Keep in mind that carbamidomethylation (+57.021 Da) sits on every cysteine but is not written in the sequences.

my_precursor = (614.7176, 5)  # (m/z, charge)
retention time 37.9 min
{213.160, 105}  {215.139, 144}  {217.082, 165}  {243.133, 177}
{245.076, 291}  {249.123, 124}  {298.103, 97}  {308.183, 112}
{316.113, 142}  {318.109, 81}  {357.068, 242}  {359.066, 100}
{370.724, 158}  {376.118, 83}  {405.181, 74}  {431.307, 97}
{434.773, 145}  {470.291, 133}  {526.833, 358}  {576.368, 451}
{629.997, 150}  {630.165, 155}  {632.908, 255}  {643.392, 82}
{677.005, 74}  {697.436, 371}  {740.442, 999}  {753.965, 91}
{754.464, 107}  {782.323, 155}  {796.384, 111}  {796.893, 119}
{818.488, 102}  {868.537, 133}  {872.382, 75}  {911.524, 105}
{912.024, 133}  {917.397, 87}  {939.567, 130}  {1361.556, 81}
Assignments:
- 431.31: y3 +KKR
- 643.39: y5 +PD
- 215.14: y5+++
- 740.44: y6 +P
- 370.72: y6++
- 868.54: y7 +K
- 434.77: y7++
- 939.57: y8 +A
- 470.29: y8++
- 526.83: y9++ +L
- 576.37: y10++ +V
- 632.91: y11++ +I
- 697.44: y12++ +E
- 753.97: y13++ +I
- 818.49: y14++ +E
- 911.52: y16++ +GE
- 318.11: b3 +AMD
- 782.32: b14++
- 213.16: internal IV
- 217.08: internal DE-CO
- 243.13: internal EI
- 245.08: internal DE
- 298.10: internal EGE-H2O
- 316.11: internal EGE
- 376.12: internal MDE
- 754.46: y13++ iso1
- 912.02: y16++ iso1
Proposed peptide: AMDEMNGKEIEGEEIEIVLAKPPDKKR 99%
Elemental formula: C131H221N35O45S2 | Explained intensity: 78% | Protein match: Heterogeneous nuclear ribonucleoprotein R (HNRNPR, O43390) | Protein's organism: Homo sapiens | Neutral mass: 3068.552 Da

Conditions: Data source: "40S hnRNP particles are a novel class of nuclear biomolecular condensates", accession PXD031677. The sample was obtained from Homo sapiens. Proteolysis was carried out with trypsin.